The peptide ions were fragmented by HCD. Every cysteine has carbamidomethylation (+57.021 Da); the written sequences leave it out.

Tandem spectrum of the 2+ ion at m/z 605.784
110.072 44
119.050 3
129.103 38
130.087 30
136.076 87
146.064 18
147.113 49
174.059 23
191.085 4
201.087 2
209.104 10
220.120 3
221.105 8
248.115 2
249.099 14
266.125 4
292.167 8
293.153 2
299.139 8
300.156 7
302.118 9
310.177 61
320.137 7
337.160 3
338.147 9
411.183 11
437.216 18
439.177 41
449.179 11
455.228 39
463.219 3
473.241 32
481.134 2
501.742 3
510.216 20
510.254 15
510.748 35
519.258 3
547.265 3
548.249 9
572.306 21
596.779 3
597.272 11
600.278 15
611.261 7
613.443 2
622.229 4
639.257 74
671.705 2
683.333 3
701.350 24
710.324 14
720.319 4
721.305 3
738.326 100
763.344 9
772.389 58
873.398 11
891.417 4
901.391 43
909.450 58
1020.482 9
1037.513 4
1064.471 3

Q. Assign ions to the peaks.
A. y1+ +K at 147.113, y2+ +Y at 310.177, y3+ +Y at 473.241, y4+ +V at 572.306, y5+ +E at 701.350, y6+ +A at 772.389, y7+ +H at 909.450, y7++ at 455.228, y8+ +Q at 1037.513, y8++ at 519.258, b1+ +[Acetyl]-M at 174.059, b2+ +Q at 302.118, b3+ +H at 439.177, b4+ +A at 510.216, b5+ +E at 639.257, b6+ +V at 738.326, b7+ +Y at 901.391, y1-H2O+ at 129.103, y1-NH3+ at 130.087, y2-H2O+ at 292.167, y2-NH3+ at 293.153, y8-NH3+ at 1020.482, y8-H2O++ at 510.254, y8-NH3++ at 510.748, b5-NH3+ at 622.229, b6-H2O+ at 720.319, b6-NH3+ at 721.305, a1+ at 146.064, a3+ at 411.183, a5+ at 611.261, a7+ at 873.398, prec-H2O++ at 596.779, prec-NH3++ at 597.272, int AE at 201.087, int HA at 209.104, int QH at 266.125, int AEV at 300.156, int HAE-H2O at 320.137, int QHA at 337.160, int HAE at 338.147, int HAEV at 437.216, int AEVY at 463.219, imm(H) at 110.072, imm(Y) at 136.076

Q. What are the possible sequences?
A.
- [Acetyl]-MQHAEVYYK	99%

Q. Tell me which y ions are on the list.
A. y1, y2, y3, y4, y5, y6, y7 and y8.

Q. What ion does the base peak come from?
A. Peak at m/z 738.326, assigned b6+: the first 6 residues (MQHAEV), charge 1+.

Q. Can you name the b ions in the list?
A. b1, b2, b3, b4, b5, b6 and b7.

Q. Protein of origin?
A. Protein PBDC1 (PBDC1, Q9BVG4), residues 44 to 52.